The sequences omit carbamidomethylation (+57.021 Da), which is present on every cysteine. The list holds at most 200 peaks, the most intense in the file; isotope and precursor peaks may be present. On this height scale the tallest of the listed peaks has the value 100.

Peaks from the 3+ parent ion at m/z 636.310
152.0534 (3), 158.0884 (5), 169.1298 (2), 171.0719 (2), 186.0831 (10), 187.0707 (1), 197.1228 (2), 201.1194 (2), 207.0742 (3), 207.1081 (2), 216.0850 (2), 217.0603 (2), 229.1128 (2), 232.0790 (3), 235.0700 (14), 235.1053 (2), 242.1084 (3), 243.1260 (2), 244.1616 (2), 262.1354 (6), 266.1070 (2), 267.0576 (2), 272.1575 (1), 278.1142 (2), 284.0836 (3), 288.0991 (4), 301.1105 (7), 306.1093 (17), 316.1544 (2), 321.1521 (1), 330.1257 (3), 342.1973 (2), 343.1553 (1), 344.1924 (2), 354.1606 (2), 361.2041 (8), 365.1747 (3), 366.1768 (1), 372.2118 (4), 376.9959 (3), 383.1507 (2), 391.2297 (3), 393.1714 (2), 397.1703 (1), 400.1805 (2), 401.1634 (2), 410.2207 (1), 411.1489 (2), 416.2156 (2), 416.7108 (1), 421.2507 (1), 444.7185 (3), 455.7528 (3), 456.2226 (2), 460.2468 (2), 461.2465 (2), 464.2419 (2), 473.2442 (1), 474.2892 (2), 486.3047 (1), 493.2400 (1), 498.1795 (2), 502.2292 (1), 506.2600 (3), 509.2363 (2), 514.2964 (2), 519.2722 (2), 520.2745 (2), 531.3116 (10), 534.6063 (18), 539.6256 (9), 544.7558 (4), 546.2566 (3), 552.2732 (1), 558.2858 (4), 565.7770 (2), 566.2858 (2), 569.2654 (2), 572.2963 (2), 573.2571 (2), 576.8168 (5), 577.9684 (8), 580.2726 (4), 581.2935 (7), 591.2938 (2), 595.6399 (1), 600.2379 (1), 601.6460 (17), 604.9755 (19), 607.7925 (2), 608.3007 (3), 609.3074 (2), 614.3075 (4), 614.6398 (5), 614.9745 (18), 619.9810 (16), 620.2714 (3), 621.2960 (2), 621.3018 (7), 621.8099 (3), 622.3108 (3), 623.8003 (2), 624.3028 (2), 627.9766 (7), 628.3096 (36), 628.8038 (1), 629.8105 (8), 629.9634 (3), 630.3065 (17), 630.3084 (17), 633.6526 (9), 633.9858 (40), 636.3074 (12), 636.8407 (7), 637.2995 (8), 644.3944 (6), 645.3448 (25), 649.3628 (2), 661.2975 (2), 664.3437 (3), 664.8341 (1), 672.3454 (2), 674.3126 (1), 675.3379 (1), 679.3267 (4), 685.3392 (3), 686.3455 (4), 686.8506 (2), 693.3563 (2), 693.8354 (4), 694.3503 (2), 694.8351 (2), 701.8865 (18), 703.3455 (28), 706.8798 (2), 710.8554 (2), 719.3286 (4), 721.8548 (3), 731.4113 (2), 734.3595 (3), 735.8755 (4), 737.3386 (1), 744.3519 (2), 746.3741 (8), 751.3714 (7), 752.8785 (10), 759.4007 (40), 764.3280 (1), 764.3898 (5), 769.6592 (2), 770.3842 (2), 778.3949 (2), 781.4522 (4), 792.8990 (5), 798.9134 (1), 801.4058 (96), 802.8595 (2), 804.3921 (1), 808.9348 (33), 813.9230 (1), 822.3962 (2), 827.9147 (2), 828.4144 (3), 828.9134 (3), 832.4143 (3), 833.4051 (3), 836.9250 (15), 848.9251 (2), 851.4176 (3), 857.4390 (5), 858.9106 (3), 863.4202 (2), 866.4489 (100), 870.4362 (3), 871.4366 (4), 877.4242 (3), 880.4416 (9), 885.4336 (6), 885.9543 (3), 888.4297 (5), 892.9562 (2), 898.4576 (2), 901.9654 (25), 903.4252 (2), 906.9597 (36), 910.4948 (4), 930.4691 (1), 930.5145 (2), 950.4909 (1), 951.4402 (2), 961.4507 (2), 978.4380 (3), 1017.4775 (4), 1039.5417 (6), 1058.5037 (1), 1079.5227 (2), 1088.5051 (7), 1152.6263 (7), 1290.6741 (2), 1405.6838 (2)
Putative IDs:
1. M[Oxidation]SAPVFGLAEHSNEVFR - near certain, 99%
Modifications: oxidation on M1 | Formula: C84H127N23O26S | Calculated monoisotopic mass: 1905.9043 Da | Intensity explained: 29% | Cleavages seen: 12 of 16 | Observed mass: 1905.908 Da
Peaks accounted for:
217.0603 → b2-H2O
235.0700 → b2
278.1142 → a3
288.0991 → b3-H2O
306.1093 → b3
421.2507 → y3
444.7185 → y7++
502.2292 → b5
509.2363 → y8++
534.6063 → y14+++
544.7558 → y9++
558.2858 → y15+++
614.9745 → precursor-CH4SO+++
621.3018 → y11-NH3++
629.8105 → y11++
630.3065 → precursor-H2O+++
636.3074 → precursor+++
664.3437 → y5
694.3503 → y12-H2O++
703.3455 → y12++
744.3519 → y13-NH3++
751.3714 → y6
752.8785 → y13++
792.8990 → y14-NH3++
801.4058 → y14++
827.9147 → y15-H2O++
828.4144 → y15-NH3++
828.9134 → y15-NH3++ M+1
836.9250 → y15++
871.4366 → y16-H2O++
880.4416 → y16++
888.4297 → y7
1017.4775 → y8
1088.5051 → y9
1405.6838 → y12

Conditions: Species of origin: Pseudomonas phage LUZ19. Cleaved with trypsin. Source instrument: impact II.